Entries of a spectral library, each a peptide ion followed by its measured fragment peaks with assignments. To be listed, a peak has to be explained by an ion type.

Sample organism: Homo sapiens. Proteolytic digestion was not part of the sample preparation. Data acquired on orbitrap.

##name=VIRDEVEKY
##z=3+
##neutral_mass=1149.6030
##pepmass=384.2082
# Mass RelativeIntensity annotation
1051.539 0.693 y8
1033.528 0.281 y8-H2O
938.456 0.273 y7
920.448 0.094 y7-H2O
841.441 0.052 b7
613.329 0.633 b5
585.336 0.182 a5
517.765 0.043 y8-NH3(2+)
514.260 0.279 int. IRDE
500.245 0.088 int. RDEV
484.288 0.079 b4
439.221 0.087 y3
421.209 0.110 y3-H2O
401.177 0.069 int. RDE
310.176 0.283 y2
185.165 0.280 a2
182.081 0.321 y1
136.075 1.000 imm(Y)
102.055 0.111 imm(E)
86.097 0.886 imm(L/I)
84.081 0.601 imm(K-NH3)
84.045 0.140 imm(E-H2O)
END
Assignment confidence: 99%

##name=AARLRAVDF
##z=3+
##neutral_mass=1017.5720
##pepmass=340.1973
# Mass RelativeIntensity annotation
853.499 1.000 b8
738.473 0.126 b7
721.445 0.010 b7-NH3
710.477 0.324 a7
639.404 0.120 b6
622.375 0.069 b6-NH3
568.366 0.157 b5
551.343 0.053 b5-NH3
299.182 0.011 b3
166.086 0.179 y1
143.082 0.016 b2
120.081 0.864 imm(F)
115.087 0.047 a2
112.087 0.015 imm(R-NH3)
88.039 0.036 imm(D)
86.097 0.071 imm(L/I)
72.080 0.104 imm(V)
END
Assignment confidence: 99%

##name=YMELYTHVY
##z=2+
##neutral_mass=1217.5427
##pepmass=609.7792
# Mass RelativeIntensity annotation
924.445 0.138 y7
795.411 0.064 y6
682.318 0.056 y5
519.256 0.088 y4
515.265 0.031 int. LYTH
501.247 0.048 y4-H2O
424.152 0.039 b3
418.209 0.194 y3
402.178 0.090 int. YTH
384.164 0.023 int. YTH-H2O
338.183 0.046 int. THV
295.111 0.161 b2
267.116 0.759 a2
182.081 0.236 y1
136.076 1.000 imm(Y)
110.071 0.164 imm(H)
102.056 0.038 imm(E)
86.096 0.306 imm(L/I)
END
Assignment confidence: 99%

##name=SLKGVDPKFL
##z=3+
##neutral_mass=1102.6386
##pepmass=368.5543
# Mass RelativeIntensity annotation
1103.647 0.281 prec
600.335 0.133 b6
504.317 0.640 y4
488.251 0.031 int. DPKF
485.309 0.237 b5
467.292 0.031 b5-H2O
457.313 0.769 a5
452.267 0.049 y8(2+)
407.264 0.165 y3
400.218 0.511 int. KGVD
386.239 0.156 b4
373.222 0.332 int. PKF
341.182 0.040 int. DPK
285.191 0.056 int. KGV
279.170 0.171 y2
201.123 0.104 b2
173.128 1.000 a2
132.102 0.135 y1
120.081 0.750 imm(F)
88.040 0.228 imm(D)
86.097 0.898 imm(L/I)
84.081 0.498 imm(K-NH3)
END
Assignment confidence: 99%